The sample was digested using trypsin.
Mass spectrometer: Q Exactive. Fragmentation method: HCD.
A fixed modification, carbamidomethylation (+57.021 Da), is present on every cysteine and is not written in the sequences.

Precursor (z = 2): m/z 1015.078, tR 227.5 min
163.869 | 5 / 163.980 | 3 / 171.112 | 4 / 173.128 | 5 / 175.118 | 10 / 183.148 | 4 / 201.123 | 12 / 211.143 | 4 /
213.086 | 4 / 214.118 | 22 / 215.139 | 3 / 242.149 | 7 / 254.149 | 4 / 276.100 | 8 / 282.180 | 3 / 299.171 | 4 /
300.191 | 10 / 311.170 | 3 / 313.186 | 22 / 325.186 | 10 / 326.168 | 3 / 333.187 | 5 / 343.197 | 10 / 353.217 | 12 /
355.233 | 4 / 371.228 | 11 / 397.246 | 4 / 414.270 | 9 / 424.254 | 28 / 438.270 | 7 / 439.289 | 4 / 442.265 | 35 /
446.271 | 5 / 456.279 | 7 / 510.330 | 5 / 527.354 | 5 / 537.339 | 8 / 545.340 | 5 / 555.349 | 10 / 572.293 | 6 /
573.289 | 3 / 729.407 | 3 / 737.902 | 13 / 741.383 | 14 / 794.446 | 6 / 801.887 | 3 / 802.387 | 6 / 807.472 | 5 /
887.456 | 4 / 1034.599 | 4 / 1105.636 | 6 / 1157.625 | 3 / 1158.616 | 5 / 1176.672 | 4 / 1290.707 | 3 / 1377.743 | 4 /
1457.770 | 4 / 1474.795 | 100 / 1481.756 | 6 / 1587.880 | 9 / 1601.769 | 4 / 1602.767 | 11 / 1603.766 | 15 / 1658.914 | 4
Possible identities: {"SLVAALPSNAANLYVVLSAR": "90%"}
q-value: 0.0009 | Order not shown by the fragments: S1-L2, N12-L13, Y14-V15, S18-A19
Peak assignments:
internal VA	171.112
a2	173.128
y1	175.118
internal LP-CO	183.148
b2	201.123
internal LP	211.143
internal VAA	242.149
b3-H2O	282.180
internal ANL	299.171
b3	300.191
y3	333.187
b4-H2O	353.217
internal LVAA	355.233
b4	371.228
a5	414.270
b5-H2O	424.254
b5	442.265
y4	446.271
a6	527.354
b6-H2O	537.339
y5	545.340
b6	555.349
y14(2+)	737.902
y15(2+)	794.446
y7	807.472
y9	1034.599
y10	1105.636
y11	1176.672
y12	1290.707
y13	1377.743
y14-NH3	1457.770
y14	1474.795
y15	1587.880
y16	1658.914